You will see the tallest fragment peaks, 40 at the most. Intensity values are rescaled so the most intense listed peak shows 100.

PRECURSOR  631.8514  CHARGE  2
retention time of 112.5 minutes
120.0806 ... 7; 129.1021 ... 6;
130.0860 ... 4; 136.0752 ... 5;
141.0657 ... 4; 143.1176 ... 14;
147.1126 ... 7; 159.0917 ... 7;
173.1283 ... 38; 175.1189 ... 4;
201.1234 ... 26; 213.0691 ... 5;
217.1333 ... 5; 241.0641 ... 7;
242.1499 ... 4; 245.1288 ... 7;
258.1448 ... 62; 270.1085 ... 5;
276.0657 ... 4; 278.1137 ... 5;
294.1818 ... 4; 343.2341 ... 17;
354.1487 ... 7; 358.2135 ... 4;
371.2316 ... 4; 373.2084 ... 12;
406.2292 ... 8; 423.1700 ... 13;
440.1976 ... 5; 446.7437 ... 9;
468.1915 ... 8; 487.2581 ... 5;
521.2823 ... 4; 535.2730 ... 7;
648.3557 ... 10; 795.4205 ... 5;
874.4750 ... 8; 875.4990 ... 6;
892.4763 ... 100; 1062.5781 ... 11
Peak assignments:
y1 +K: 147.1126
y4 +TSA: 406.2292
y5 +E: 535.2730
y6 +L: 648.3557
y7 +F: 795.4205
y8 +P: 892.4763
y8++: 446.7437
y10 +GI: 1062.5781
b2 +SL: 201.1234
b3 +G: 258.1448
b4 +I: 371.2316
y1-H2O: 129.1021
y1-NH3: 130.0860
a2: 173.1283
a4: 343.2341
internal-PF-CO: 217.1333
internal-PF: 245.1288
internal-IPF: 358.2135
internal-PFLE: 487.2581
imm. F: 120.0806
Likeliest peptide: SLGIPFLETSAK (99%)
Formula: C58H95N13O18 | Precursor error: -2.8 ppm | Intensity explained: 72% | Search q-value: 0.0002 | Order not fixed by the main ion series: S1-L2, T9-A11

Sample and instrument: Organism of origin: Homo sapiens. Sample details: material: retinal pigment epithelium, organelle-enriched fraction; clinical group: early AMD (Minnesota Grading System stage 2). Digestion: trypsin. MS instrument: Orbitrap Fusion Lumos.